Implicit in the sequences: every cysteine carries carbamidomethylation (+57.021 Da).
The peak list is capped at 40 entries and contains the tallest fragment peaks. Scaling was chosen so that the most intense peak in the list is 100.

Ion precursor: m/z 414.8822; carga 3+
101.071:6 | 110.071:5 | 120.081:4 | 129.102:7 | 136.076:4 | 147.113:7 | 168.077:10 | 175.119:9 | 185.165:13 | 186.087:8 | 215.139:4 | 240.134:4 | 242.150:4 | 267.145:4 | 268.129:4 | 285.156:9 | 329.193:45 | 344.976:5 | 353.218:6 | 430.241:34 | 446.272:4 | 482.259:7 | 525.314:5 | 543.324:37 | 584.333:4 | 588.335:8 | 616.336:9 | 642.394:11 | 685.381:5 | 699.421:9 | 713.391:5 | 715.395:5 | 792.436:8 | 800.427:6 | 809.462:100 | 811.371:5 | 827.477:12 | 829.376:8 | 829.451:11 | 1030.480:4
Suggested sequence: LVDDSATSLHGK
Confidence: probable
Alternative assignments: -
Modifications: none
Elemental formula: C52H87N15O20
Theoretical neutral mass: 1241.6252 Da
Mass error: -0.3 ppm
Backbone bonds with an ion: 4 of 11
Observed mass: 1241.625 Da
Order not shown by the fragments: L1-V2, A6-G11
Ions assigned:
ion	m/z
imm H	110.071
y1-H2O	129.102
y1	147.113
a2	185.165
y7	713.391
y8	800.427
y10	1030.480

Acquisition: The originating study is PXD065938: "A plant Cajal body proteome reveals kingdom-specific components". Sample species: Nicotiana benthamiana. Sample conditions: material: leaf nuclear fractions and isolated Cajal bodies; extract: fluorescence-activated sorted nuclei and particles, crosslink reversed; method: label-free, Orbitrap Exploris 480, top20 HCD; pooled peak list. The digestion used trypsin. Note that fragments of known charge are reported as if singly charged.